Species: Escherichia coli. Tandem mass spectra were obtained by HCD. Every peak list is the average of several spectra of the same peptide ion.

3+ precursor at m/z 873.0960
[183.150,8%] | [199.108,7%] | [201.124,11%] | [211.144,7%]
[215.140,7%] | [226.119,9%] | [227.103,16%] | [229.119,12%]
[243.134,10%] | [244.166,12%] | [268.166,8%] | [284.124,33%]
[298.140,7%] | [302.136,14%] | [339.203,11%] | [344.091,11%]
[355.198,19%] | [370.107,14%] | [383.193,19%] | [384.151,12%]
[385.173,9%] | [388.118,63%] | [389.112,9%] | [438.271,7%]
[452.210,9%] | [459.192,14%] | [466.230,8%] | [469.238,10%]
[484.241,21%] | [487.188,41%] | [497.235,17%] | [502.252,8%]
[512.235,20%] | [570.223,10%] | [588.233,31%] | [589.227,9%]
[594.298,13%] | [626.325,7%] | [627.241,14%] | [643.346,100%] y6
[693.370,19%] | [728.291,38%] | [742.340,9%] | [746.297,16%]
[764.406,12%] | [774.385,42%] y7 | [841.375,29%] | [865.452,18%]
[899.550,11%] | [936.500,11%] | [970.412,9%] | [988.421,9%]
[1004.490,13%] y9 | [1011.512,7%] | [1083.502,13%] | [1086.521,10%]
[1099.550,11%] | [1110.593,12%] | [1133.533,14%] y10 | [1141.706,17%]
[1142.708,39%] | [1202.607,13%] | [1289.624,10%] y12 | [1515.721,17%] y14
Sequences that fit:
- [Propionamide]-TTDVTGTIELPEGVEMVMPGDNIK: 90%
Formula: C111H185N27O41S2
Explained intensity: 18%
Cleavages seen: 6 of 23
Order taken from the database: T1-L10, P11-E12, G13-V14, M16-V17, P19-K24